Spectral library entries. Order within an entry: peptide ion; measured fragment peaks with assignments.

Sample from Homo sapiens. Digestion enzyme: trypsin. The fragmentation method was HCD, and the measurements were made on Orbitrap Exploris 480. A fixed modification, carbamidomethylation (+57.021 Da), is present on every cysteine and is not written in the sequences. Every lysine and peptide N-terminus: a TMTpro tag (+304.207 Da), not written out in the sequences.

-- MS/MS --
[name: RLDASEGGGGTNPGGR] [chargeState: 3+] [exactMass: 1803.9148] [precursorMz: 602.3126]
peak_mz	I(rel)	Annotation
825.405	100
824.903	67
345.217	63	b3++
386.215	59	y4
829.391	56	y10
369.188	51	y4-NH3
1116.503	45	y13
824.401	41
175.119	32	y1
672.400	21	b3-NH3
816.895	20
1045.468	19	y12
710.361	18	b12++
772.369	18	y9
816.394	18
958.434	16	y11
112.087	16	imm(R-NH3)
229.129	16
326.182	15
483.231	15	y5-NH3
212.103	14	internal NP
1231.530	14	y14
500.257	14	y5
534.309	13
158.092	13	y1-NH3
474.775	12
1344.616	12	y15
309.224	12
1264.594	12
839.904	11
815.892	11
715.348	11	y8
444.289	11
532.300	11
488.772	11	b6++
155.081	9	internal PG
272.135	9	y3-NH3
136.062	9
115.087	9
639.341	8
Match confidence: confident, 99%

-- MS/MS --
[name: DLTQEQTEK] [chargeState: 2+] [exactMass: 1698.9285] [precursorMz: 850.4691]
peak_mz	I(rel)	Annotation
420.240	100	b1
230.170	89
451.319	60	y1
1544.815	60
891.473	44	b5
1543.810	44
533.324	37	b2
305.214	37	intact tag
681.409	37	y3
762.430	37	b4
634.372	37	b3
1019.531	34	b6
580.361	29	y2
1542.806	27
809.467	23	y4
938.511	20	y5
1527.797	19
1526.797	15
1249.622	15	b8
388.287	14
1167.615	14	y7
1120.579	14	b7
434.256	14
173.149	13
863.476	12	a5
152.056	12
1280.699	12	y8
1066.569	12	y6
505.329	11	a2
1470.769	11
136.061	11
1525.789	11
734.435	11	a4
792.441	10	y4-NH3
991.536	10	a6
908.499	9
1395.728	9
744.421	8	b4-H2O
616.361	7	b3-H2O
651.398	7
Match confidence: confident, 99%